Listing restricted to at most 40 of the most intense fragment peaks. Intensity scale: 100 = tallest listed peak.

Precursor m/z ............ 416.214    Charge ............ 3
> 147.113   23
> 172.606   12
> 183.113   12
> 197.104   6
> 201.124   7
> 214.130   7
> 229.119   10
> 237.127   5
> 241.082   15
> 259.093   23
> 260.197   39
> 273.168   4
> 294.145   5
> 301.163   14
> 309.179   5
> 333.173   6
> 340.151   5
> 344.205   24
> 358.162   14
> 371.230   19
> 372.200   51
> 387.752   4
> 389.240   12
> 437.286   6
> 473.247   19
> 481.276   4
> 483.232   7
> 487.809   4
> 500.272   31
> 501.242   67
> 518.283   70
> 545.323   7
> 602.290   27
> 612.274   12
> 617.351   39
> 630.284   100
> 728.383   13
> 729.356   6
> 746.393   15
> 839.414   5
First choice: GRSAEEVEEIK (confidence 0.99)
PTMs: none
Molecular formula: C51H87N15O21
Calculated monoisotopic mass: 1245.6201 Da
Matched intensity: 91%
Measured neutral mass: 1245.620 Da
Stretches of unproven order: G1-R2
Marked peaks:
> 147.113   23 "y1"
> 172.606   12 "?"
> 183.113   12 "?"
> 197.104   6 "b2-NH3"
> 201.124   7 "EV-CO internal"
> 214.130   7 "b2"
> 229.119   10 "EV internal"
> 237.127   5 "?"
> 241.082   15 "EE-H2O internal"
> 259.093   23 "EE internal"
> 260.197   39 "y2"
> 273.168   4 "a3"
> 294.145   5 "?"
> 301.163   14 "b3"
> 309.179   5 "y5^2+"
> 333.173   6 "?"
> 340.151   5 "EEV-H2O internal"
> 344.205   24 "a4"
> 358.162   14 "EEV internal"
> 371.230   19 "y3-H2O"
> 372.200   51 "b4"
> 387.752   4 "?"
> 389.240   12 "y3"
> 437.286   6 "?"
> 473.247   19 "a5"
> 481.276   4 "?"
> 483.232   7 "b5-H2O"
> 487.809   4 "?"
> 500.272   31 "y4-H2O"
> 501.242   67 "b5"
> 518.283   70 "y4"
> 545.323   7 "?"
> 602.290   27 "a6"
> 612.274   12 "b6-H2O"
> 617.351   39 "y5"
> 630.284   100 "b6"
> 728.383   13 "y6-H2O"
> 729.356   6 "b7"
> 746.393   15 "y6"
> 839.414   5 "?"

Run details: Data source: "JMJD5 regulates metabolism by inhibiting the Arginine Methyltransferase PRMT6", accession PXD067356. The study's record names Homo sapiens and Mus musculus. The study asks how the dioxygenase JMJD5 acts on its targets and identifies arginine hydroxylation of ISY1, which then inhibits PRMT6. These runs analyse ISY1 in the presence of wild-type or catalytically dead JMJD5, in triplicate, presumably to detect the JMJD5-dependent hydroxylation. Digestion was done with trypsin. Instrument: Orbitrap Fusion Lumos; fragmentation: HCD.